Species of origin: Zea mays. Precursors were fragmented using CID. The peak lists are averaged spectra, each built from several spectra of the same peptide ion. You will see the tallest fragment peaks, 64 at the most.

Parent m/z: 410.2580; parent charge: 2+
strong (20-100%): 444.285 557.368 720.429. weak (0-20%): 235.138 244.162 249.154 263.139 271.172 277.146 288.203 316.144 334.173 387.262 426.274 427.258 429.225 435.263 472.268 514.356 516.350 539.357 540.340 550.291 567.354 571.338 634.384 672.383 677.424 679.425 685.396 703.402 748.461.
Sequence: VYLGVLR - secure, 99%
Chemical formula: C39H66N10O9; Calculated mass: 818.5014 Da; Explained intensity: 82%; Backbone bonds with an ion: 5 of 6
Assigned peaks: 235.138 is a(2); 249.154 is int(YL-CO); 263.139 is b(2); 271.172 is y(2)-NH3; 277.146 is int(YL); 288.203 is y(2); 334.173 is int(YLG); 387.262 is y(3); 426.274 is y(4)-H2O; 427.258 is y(4)-NH3; 444.285 is y(4); 540.340 is y(5)-NH3; 557.368 is y(5); 703.402 is y(6)-NH3; 720.429 is y(6)